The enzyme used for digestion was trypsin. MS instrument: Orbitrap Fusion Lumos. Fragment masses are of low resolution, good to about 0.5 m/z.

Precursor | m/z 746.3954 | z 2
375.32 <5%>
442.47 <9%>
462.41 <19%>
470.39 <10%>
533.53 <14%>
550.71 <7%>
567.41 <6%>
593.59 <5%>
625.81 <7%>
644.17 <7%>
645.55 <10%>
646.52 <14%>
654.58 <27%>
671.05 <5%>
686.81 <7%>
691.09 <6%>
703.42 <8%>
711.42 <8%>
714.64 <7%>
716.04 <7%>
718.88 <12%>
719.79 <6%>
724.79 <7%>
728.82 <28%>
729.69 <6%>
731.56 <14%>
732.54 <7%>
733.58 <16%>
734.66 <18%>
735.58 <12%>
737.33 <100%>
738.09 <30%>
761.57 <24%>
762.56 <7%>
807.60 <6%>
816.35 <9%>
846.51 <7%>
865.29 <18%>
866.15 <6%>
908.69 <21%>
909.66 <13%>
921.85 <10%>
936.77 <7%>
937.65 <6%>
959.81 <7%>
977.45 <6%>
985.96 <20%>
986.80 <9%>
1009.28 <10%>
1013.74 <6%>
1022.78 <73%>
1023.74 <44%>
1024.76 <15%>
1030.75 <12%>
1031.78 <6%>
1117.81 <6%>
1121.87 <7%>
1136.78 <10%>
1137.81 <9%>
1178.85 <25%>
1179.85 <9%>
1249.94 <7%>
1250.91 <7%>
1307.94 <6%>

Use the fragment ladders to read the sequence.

Precursor (2+) at m/z 746.3954: neutral mass 1490.776 Da.

y series, reading in from the C-terminus, initial value water plus a proton (19.018):
y(n) 375.32: +356.30 = a gap (residues unknown)
y(n) 462.41: +87.09 = S
y(n) 533.53: +71.12 = A
y(n) 646.52: +112.99 = L/I
y(n) 761.57: +115.05 = D
y(n) 908.69: +147.12 = F
y(n) 1022.78: +114.09 = N
y(n) 1121.87: +99.09 = V
y(n) 1178.85: +56.98 = G
y(n) 1307.94: +129.09 = E
Between the last y ion and the whole peptide (MH+): 183.84 = a gap that fits A + L/I, or P + S (order open)

b-ion ladder, read starting at the N-terminus, from a single proton (1.007):
b(n) 470.39: +469.38 = a gap (residues unknown)
b(n) 731.56: +261.17 = a gap that fits F + N, or M(+15.99) + N (order open)
b(n) 846.51: +114.95 = D
b(n) 959.81: +113.30 = L/I
b(n) 1030.75: +70.94 = A
b(n) 1117.81: +87.06 = S
From: last b ion; to: whole peptide (MH+ - H2O); difference: 355.96 = a gap (residues unknown)

So far the sequence reads [gap 183.84]EGVNFDLAS[gap 356.30], with masses in place of the unread parts. Leu and Ile weigh the same, so both are written L.

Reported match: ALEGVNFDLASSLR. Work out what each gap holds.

AL accounts for the 183.84 gap (calc. 184.121).
SLR accounts for the 356.30 gap (calc. 356.217).
Total: 1490.773 Da calculated, 1490.776 Da from the precursor.

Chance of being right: 99%
Assigned peaks: 375.32 y3 | 442.47 a5 | 462.41 y4 | 470.39 b5 | 533.53 y5 | 567.41 b6-17 | 645.55 y12-18(2+) | 646.52 y6 | 654.58 y12(2+) | 714.64 b7-17 | 731.56 b7 | 732.54 b7+i | 737.33 p-18(2+) | 761.57 y7 | 762.56 y7+i | 846.51 b8 | 908.69 y8 | 909.66 y8+i | 959.81 b9 | 1013.74 b10-17 | 1022.78 y9 | 1023.74 y9+i | 1030.75 b10 | 1031.78 b10+i | 1117.81 b11 | 1121.87 y10 | 1178.85 y11 | 1179.85 y11+i | 1307.94 y12